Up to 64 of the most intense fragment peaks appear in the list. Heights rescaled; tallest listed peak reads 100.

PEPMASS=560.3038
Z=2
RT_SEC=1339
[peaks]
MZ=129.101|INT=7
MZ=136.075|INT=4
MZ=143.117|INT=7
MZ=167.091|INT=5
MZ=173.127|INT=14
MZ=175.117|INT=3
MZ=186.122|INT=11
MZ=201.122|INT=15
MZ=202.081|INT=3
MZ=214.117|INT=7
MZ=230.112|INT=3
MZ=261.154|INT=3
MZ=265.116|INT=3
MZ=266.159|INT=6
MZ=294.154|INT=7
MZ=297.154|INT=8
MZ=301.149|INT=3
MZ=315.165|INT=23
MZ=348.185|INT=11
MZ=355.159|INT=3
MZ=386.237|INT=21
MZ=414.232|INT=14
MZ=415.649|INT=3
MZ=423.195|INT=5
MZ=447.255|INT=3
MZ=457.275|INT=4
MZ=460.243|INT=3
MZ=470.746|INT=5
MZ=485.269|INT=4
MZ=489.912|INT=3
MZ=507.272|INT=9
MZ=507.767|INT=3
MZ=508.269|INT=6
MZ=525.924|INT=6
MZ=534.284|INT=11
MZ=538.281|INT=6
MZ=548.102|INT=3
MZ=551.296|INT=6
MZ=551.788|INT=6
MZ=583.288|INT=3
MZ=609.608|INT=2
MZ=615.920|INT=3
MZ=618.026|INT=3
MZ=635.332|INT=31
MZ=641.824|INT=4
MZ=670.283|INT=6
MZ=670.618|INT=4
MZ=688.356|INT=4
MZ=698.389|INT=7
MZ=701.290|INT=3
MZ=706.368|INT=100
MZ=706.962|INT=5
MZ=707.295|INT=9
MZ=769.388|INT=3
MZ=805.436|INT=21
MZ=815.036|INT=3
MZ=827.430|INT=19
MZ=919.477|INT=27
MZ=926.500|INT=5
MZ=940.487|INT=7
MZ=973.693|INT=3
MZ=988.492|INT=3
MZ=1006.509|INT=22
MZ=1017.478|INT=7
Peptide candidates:
#1 LSNVATSVSNK (confidence 99%)
Molecular formula: C46H82N14O18
Calculated mass: 1118.5932 Da
Error: -0.1 ppm
Backbone bonds with an ion: 9 of 10
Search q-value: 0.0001
From protein: Vesicular inhibitory amino acid transporter (SLC32A1, Q9H598)
Location: 9-19
Precursor neutral mass: 1118.593 Da
Peak identities: 129.10 is y1-H2O, 173.13 is a2, 186.12 is internal NV-CO, 201.12 is b2, 202.08 is internal SN, 214.12 is internal NV, 261.15 is y2, 297.15 is b3-H2O, 301.15 is internal SNV, 315.17 is b3, 348.19 is y3, 386.24 is a4, 414.23 is b4, 447.26 is y4, 457.28 is a5, 460.24 is y9++, 485.27 is b5, 534.28 is y5, 551.30 is precursor-H2O++, 551.79 is precursor-NH3++, 635.33 is y6, 688.36 is y7-H2O, 706.37 is y7, 805.44 is y8, 919.48 is y9, 988.49 is y10-H2O, 1006.51 is y10

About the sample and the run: Species sampled: Homo sapiens. Protease: trypsin. Setup: Orbitrap Fusion Lumos, HCD.